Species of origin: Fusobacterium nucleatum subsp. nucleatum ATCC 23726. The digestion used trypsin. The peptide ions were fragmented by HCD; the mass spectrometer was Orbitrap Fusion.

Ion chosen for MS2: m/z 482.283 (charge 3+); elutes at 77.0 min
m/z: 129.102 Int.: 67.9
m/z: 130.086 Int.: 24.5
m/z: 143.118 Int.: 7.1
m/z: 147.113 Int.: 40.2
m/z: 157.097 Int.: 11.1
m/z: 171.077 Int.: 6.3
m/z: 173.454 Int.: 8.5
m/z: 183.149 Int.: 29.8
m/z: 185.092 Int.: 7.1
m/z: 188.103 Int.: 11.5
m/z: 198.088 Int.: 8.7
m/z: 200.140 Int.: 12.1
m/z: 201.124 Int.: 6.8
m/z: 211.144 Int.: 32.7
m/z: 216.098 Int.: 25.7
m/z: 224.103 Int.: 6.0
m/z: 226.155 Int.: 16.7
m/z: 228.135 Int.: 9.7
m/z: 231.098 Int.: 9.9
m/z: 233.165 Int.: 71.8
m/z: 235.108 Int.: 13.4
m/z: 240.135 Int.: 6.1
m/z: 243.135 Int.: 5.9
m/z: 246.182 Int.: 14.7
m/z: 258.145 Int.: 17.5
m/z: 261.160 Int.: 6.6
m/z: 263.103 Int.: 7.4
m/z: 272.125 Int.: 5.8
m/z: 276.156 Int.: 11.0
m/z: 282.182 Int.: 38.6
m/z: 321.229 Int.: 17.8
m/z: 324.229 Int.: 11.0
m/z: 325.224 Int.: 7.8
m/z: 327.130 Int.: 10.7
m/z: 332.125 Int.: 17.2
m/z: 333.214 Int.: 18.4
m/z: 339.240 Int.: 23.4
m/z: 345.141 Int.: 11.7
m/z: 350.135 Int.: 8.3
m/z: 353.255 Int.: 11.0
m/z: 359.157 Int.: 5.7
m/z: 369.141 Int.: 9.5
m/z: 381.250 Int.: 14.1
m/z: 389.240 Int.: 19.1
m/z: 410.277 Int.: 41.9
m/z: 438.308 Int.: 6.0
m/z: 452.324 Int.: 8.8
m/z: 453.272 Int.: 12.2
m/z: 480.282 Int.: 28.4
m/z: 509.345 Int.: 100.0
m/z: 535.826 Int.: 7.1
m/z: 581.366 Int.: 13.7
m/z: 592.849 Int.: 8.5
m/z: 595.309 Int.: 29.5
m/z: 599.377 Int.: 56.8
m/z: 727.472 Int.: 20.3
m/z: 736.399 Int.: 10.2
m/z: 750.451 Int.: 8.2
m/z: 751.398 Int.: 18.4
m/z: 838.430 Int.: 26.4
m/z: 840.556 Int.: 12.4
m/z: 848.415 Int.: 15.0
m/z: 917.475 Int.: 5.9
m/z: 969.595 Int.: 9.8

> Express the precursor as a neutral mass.
A neutral mass of 1443.827 Da follows from (m/z − 1.00728) × 3.

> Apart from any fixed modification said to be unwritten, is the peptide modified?
No, nothing to report.

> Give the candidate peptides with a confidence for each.
FINTEIKPILEK (0.90)

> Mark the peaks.
129.10 -> y1-H2O, 130.09 -> y1-NH3, 147.11 -> y1, 233.17 -> a2, 258.15 -> y2-H2O, 261.16 -> b2, 276.16 -> y2, 324.23 -> internal-PIL, 327.13 -> internal-NTE-H2O, 345.14 -> internal-NTE, 389.24 -> y3, 452.32 -> internal-IKPI, 453.27 -> internal-PILE, 535.83 -> y9(2+), 581.37 -> y5-H2O, 592.85 -> y10(2+), 599.38 -> y5, 727.47 -> y6, 840.56 -> y7, 969.60 -> y8
Further peaks fit a co-eluting peptide: KPIAVPSGVDFSVK, 3+, precursor 481.95. Ions: 226.16 -> b2, 246.18 -> y2, 333.21 -> y3, 339.24 -> b3, 410.28 -> b4, 480.28 -> y4, 509.35 -> b5, 595.31 -> y5, 750.45 -> b8, 751.40 -> y7, 838.43 -> y8